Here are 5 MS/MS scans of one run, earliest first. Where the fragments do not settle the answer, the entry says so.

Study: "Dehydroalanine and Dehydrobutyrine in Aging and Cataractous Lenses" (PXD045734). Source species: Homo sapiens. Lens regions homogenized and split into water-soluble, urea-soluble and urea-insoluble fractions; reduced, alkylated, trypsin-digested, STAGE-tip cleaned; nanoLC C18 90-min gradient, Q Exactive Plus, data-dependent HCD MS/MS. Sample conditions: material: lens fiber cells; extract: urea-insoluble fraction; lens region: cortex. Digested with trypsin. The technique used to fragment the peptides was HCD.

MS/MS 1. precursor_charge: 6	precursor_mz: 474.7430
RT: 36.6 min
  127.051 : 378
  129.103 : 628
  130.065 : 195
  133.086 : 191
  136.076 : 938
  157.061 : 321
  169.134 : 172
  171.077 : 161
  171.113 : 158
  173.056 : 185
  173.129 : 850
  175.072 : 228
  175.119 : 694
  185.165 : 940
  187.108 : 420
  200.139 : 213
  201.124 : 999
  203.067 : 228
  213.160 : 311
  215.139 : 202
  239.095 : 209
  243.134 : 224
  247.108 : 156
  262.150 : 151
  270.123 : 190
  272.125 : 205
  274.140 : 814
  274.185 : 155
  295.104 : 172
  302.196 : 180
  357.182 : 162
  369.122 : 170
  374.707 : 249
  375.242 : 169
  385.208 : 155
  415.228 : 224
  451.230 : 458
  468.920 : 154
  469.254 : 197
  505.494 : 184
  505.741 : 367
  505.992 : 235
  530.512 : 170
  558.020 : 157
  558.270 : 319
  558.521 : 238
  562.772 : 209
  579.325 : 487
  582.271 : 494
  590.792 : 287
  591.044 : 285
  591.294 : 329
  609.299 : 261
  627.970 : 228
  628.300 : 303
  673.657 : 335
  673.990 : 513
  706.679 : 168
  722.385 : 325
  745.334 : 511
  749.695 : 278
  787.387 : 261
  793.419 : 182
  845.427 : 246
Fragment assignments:
175.119,y1 +R
262.150,y2 +S
579.325,y5 +GFI
845.427,y7 +EH
627.970,y15³⁺
673.657,y16³⁺ +H
706.679,y17³⁺ +V
749.695,y18³⁺ +E
787.387,y19³⁺ +I
213.160,b2 +VL
385.208,b4 +GD
185.165,a2
272.125,int(GDV)
628.300,y15³⁺+i
673.990,y16³⁺+i
Likeliest peptide: VLGDVIEVHGK[Carbamidomethyl]HEERQDEHGFISR (20%); VLGDVIEVHGKH[Carbamidomethyl]EERQDEHGFISR (15%); VLGDVIEVH[Carbamidomethyl]GKHEERQDEHGFISR (15%); VLGDVIEVHGKHEERQD[Carbamidomethyl]EHGFISR (5%); other (45%)

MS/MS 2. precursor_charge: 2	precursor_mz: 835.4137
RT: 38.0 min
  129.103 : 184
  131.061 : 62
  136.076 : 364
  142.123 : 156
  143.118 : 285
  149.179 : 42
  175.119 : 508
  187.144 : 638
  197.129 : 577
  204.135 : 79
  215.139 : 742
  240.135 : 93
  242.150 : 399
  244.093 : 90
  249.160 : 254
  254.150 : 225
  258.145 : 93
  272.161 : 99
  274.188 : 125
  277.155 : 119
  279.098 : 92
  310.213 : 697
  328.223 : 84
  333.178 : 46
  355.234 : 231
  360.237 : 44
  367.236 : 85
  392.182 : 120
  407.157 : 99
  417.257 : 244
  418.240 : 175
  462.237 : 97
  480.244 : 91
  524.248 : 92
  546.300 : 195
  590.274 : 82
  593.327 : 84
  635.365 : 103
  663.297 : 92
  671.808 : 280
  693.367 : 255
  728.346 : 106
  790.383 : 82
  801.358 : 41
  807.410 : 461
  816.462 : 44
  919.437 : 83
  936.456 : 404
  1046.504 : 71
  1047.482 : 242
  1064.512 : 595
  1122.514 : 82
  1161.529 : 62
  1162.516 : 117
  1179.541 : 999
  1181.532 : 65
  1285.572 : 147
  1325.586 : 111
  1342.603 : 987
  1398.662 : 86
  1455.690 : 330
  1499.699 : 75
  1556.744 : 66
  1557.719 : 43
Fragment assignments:
175.119,y1 +R
418.240,y3 +GK[Carboxymethyl]
546.300,y4 +Q
693.367,y5 +F
807.410,y6 +N
936.456,y7 +E
1064.512,y8 +Q
1179.541,y9 +D
590.274,y9²⁺
1342.603,y10 +Y
671.808,y10²⁺
1455.690,y11 +I
728.346,y11²⁺
1556.744,y12 +T
215.139,b2 +IT
328.223,b3 +I
790.383,y6-NH3
919.437,y7-NH3
1046.504,y8-H2O
1047.482,y8-NH3
524.248,y8-NH3²⁺
1161.529,y9-H2O
1162.516,y9-NH3
1325.586,y10-NH3
663.297,y10-NH3²⁺
197.129,b2-H2O
310.213,b3-H2O
187.144,a2
244.093,int(DQ)
249.160,int(IY-CO)
277.155,int(IY)
279.098,int(YD)
392.182,int(IYD)
407.157,int(YDQ)
136.076,imm. Y
Likeliest peptide: ITIYDQENFQGK[Carboxymethyl]R (70%); other (30%)

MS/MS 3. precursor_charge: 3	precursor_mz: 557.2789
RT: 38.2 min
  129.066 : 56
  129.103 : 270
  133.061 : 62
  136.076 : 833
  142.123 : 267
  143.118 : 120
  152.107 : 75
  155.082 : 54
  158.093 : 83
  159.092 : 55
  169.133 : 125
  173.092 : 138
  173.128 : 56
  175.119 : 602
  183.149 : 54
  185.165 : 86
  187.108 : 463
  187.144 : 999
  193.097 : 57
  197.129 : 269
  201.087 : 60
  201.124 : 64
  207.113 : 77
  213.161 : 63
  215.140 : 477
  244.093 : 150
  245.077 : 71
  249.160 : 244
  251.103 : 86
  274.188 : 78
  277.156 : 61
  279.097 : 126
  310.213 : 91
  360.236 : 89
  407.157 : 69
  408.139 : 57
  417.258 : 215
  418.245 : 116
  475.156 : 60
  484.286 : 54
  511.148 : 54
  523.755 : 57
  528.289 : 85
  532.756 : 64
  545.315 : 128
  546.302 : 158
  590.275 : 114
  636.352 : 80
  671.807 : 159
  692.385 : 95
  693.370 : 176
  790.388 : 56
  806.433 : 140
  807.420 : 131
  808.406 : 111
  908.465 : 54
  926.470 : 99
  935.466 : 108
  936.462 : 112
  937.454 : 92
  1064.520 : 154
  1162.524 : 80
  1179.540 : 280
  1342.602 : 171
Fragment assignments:
175.119,y1 +R
418.245,y3 +GK[Carboxymethyl]
546.302,y4 +Q
693.370,y5 +F
807.420,y6 +N
936.462,y7 +E
1064.520,y8 +Q
532.756,y8²⁺
1179.540,y9 +D
590.275,y9²⁺
1342.602,y10 +Y
671.807,y10²⁺
215.140,b2 +IT
158.093,y1-NH3
528.289,y4-H2O
790.388,y6-NH3
523.755,y8-H2O²⁺
1162.524,y9-NH3
197.129,b2-H2O
310.213,b3-H2O
187.144,a2
244.093,int(DQ)
249.160,int(IY-CO)
251.103,int(YD-CO)
277.156,int(IY)
279.097,int(YD)
407.157,int(YDQ)
136.076,imm. Y
Likeliest peptide: ITIYDQENFQGK[Carboxymethyl]R (70%); other (30%)

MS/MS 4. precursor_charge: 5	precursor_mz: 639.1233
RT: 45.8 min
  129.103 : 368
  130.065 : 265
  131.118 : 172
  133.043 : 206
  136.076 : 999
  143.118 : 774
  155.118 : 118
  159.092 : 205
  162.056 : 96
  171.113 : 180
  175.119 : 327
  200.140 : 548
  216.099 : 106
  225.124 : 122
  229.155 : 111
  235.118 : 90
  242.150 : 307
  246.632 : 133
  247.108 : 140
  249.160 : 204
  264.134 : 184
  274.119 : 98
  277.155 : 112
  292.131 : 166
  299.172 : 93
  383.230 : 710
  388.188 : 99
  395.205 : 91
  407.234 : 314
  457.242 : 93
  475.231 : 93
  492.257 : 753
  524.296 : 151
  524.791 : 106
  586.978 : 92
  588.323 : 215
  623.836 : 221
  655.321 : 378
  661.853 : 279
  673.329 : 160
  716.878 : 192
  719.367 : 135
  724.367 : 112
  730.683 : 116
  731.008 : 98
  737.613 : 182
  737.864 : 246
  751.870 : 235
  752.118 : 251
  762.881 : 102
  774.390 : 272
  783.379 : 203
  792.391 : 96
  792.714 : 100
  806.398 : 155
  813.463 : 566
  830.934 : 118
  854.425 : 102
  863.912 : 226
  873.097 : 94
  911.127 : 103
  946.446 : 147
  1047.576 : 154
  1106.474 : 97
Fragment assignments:
175.119,y1 +R
813.463,y7
407.234,y7²⁺
1047.576,y9 +PH
524.296,y9²⁺
588.323,y11²⁺ +GA
661.853,y12²⁺ +F
719.367,y13²⁺ +D
762.881,y14²⁺ +S
806.398,y15²⁺ +S
863.912,y16²⁺ +D
673.329,y18³⁺ +YK
730.683,y20³⁺ +GD
792.391,y21³⁺ +K[Carbamidomethyl]
873.097,y23³⁺ +LE
171.113,b2 +GL
299.172,b3 +Q
143.118,a2
136.076,imm. Y
Likeliest peptide: GLQYLLEK[Carbamidomethyl]GDYKDSSDFGAPHPQVQSVR (25%); GLQYLLEKGDYK[Carbamidomethyl]DSSDFGAPHPQVQSVR (25%); GLQYLLEKGD[Carbamidomethyl]YKDSSDFGAPHPQVQSVR (10%); GLQYLLE[Carbamidomethyl]KGDYKDSSDFGAPHPQVQSVR (10%); other (30%)

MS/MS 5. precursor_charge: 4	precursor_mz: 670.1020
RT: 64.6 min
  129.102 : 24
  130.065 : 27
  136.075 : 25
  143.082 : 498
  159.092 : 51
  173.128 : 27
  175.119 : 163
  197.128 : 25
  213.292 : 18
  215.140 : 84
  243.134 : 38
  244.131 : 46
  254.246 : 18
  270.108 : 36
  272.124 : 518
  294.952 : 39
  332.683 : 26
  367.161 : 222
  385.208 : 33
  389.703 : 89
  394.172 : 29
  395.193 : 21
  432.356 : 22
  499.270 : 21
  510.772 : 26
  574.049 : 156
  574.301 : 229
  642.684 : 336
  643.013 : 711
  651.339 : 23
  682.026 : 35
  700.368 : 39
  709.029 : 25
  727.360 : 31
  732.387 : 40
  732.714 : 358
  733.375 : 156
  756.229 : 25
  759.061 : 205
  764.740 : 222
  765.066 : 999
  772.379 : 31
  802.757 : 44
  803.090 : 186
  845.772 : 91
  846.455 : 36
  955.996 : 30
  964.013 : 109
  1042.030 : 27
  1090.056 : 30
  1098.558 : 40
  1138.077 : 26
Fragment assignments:
175.119,y1 +R
332.683,y5²⁺
389.703,y6²⁺ +N
510.772,y8²⁺ +LE
964.013,y15²⁺
643.013,y15³⁺
700.368,y17³⁺ +GN[Deamidated]
1098.558,y18²⁺ +P
732.714,y18³⁺
765.066,y19³⁺ +P
802.757,y20³⁺ +L
845.772,y21³⁺ +E
143.082,b2 +AA
272.124,b3 +E
385.208,b4 +L
1090.056,y18-NH3²⁺
1138.077,y19-H2O²⁺
244.131,a3
215.140,int(EL-CO)
243.134,int(EL)
270.108,int(PGN[Deamidated])
367.161,int(PPGN[Deamidated])
136.075,imm. Y
Likeliest peptide: AAELPPGN[Deamidated]YRLVVFELENFQ[Deamidated]GRR (45%); AAELPPGN[Deamidated]YRLVVFELEN[Deamidated]FQGRR (40%); other (15%)
From protein: Beta-crystallin B1 (CRYBB1, P53674) | Organism: Homo sapiens